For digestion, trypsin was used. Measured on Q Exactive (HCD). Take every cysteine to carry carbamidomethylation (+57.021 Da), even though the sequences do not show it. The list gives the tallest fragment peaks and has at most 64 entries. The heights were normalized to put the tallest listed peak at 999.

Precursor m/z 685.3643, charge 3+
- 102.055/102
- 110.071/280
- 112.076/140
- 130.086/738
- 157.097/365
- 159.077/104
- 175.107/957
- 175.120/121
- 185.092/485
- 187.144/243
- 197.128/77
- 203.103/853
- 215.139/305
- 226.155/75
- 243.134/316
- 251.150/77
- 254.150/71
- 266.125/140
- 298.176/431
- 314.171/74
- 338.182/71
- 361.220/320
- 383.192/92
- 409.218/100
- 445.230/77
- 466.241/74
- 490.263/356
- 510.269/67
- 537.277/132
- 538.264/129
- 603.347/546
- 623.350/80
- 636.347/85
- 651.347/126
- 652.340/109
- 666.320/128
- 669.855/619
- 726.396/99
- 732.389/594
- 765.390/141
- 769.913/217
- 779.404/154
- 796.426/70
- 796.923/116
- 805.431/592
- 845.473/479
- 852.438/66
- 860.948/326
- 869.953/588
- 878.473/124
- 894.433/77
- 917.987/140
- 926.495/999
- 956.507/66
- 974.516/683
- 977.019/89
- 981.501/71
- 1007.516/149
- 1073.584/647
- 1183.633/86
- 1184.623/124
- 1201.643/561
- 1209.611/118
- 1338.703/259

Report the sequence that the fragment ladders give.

Precursor m/z = 685.3643, charge = 3+, neutral mass = 2053.071 Da.

Beginning at water plus a proton (19.018), read the y ions from the C-terminus:
y1 175.120: +156.102 = R
y3 361.220: +186.100 = a gap (could be S + V, in either order)
y4 490.263: +129.043 = E
y5 603.347: +113.084 = L/I
y6 732.389: +129.042 = E
y7 845.473: +113.084 = L/I
y8 974.516: +129.043 = E
y9 1073.584: +99.068 = V
y10 1201.643: +128.059 = Q
y11 1338.703: +137.060 = H
From the final y ion to the full peptide (MH+): 715.38 = a stretch that the mass alone does not identify

b ladder as read from the N-terminus, with a proton (1.007) as the base:
b2 203.103: +202.096 = a gap (could be A + M, or T + T, in either order)
b4 445.230: +242.127 = a gap (could be E + L/I, or K + N, in either order)
b? 981.501: +536.271 = a stretch that the mass alone does not identify
b? 1209.611: +228.110 = a gap (could be D + L/I, or E + V, or M + P, in either order)

From b 445.230, y 1338.703 and the neutral mass: 271.15 = a stretch that the mass alone does not identify

Sequence with mass gaps: [202.096 Da][242.127 Da][271.15 Da]HQVELELE[186.100 Da]R. Each L may be isoleucine.

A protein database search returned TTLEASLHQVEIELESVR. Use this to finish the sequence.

202.096 = TT (calculated 202.095)
242.127 = LE (calculated 242.127)
271.15 = ASL (calculated 271.153)
186.100 = SV (calculated 186.100)
Total: 2053.069 Da calculated, 2053.071 Da from the precursor.

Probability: 0.99
Assignments:
175.120  y1
361.220  y3
490.263  y4
603.347  y5
732.389  y6
845.473  y7
974.516  y8
1073.584  y9
1201.643  y10
1338.703  y11
669.855  y11^2
726.396  y12^2
769.913  y13^2
805.431  y14^2
869.953  y15^2
926.495  y16^2
977.019  y17^2
203.103  b2
445.230  b4
981.501  b9
1209.611  b11
956.507  y8-H2O
1183.633  y10-H2O
1184.623  y10-NH3
796.426  y14-H2O^2
796.923  y14-NH3^2
860.948  y15-H2O^2
917.987  y16-NH3^2
185.092  b2-H2O
298.176  b3-H2O
175.107  a2
159.077  internal AS
187.144  internal TL-CO
197.128  internal TL-H2O
215.139  internal TL
243.134  internal LE
251.150  internal LH
266.125  internal HQ
314.171  internal LEA
338.182  internal SLH
409.218  internal ASLH
466.241  internal SLHQ
102.055  immonium E
110.071  immonium H